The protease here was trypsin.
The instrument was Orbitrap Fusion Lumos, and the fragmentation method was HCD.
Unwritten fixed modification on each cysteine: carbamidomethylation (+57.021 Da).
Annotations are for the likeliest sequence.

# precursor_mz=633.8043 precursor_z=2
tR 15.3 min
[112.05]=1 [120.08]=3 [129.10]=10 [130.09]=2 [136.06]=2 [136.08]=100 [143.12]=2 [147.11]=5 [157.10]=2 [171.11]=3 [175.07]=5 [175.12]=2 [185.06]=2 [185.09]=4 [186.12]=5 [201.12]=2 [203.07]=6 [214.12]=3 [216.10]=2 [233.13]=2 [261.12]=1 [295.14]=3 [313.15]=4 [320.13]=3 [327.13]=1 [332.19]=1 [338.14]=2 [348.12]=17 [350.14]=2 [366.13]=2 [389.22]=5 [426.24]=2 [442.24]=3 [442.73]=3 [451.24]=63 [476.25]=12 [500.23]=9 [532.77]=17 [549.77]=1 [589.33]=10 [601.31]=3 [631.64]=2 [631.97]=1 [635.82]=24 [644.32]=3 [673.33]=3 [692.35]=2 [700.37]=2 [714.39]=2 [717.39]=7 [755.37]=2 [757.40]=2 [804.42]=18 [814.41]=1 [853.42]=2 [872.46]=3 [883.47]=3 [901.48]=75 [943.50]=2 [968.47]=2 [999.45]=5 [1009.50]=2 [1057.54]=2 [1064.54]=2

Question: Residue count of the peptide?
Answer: Length: 12 residues.

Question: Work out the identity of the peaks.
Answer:
mz,ion
136.08,immonium Y
901.48,y9
451.24,y9++
804.42,y8
532.77,y10++
348.12,b3-H2O
476.25,y5
129.10,y1-H2O
589.33,y6
717.39,y7
203.07,b2
389.22,y4
175.07,a2
147.11,y1
313.15,internal PSQ
185.09,internal PS
442.73,y9-NH3++
883.47,y9-H2O
295.14,internal PSQ-H2O
442.24,y9-H2O++
157.10,internal PS-CO
700.37,y7-NH3
426.24,internal PSQL
130.09,y1-NH3
1064.54,y10
338.14,a3
185.06,b2-H2O
233.13,internal YP-CO
216.10,internal SQ
201.12,internal LS
366.13,b3
332.19,y3
261.12,internal YP

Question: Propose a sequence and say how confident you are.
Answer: DSYPSQLSGGQK 99%